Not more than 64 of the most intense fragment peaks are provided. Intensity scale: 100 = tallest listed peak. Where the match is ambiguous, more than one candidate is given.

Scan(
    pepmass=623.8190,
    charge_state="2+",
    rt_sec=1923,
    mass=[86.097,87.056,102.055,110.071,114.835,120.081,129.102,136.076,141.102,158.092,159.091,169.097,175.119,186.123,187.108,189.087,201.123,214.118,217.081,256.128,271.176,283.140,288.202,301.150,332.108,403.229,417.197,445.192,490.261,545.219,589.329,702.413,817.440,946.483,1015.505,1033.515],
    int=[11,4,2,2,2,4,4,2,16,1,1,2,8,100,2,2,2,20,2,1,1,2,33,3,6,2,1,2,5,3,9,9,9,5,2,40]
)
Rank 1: [Carbamidomethyl]-GVSEDIVSDLR 0.65
Annotated peaks:
| m/z | ion |
|---|---|
| 86.097 | immonium L/I |
| 87.056 | a1 |
| 102.055 | immonium E |
| 158.092 | y1-NH3 |
| 169.097 | int(VS-H2O) |
| 175.119 | y1 |
| 186.123 | a2 |
| 187.108 | int(VS) |
| 189.087 | int(SE-CO) |
| 214.118 | b2 |
| 217.081 | int(SE) |
| 271.176 | y2-NH3 |
| 283.140 | b3-H2O |
| 288.202 | y2 |
| 301.150 | b3 |
| 332.108 | int(SED) |
| 403.229 | y3 |
| 445.192 | int(SEDI) |
| 490.261 | y4 |
| 545.219 | b5 |
| 589.329 | y5 |
| 702.413 | y6 |
| 817.440 | y7 |
| 946.483 | y8 |
| 1015.505 | y9-H2O |
| 1033.515 | y9 |

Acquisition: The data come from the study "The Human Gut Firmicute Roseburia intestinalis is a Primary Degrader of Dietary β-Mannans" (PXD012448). Sample organism: Roseburia intestinalis L1-82. Recorded for this sample: strain: L1-82; genome: PRJNA30005; medium: YCFA with 0.5% glucose; time: mid-exponential phase. Peptides were generated by digestion with trypsin. Instrument: Q Exactive; fragmentation: HCD.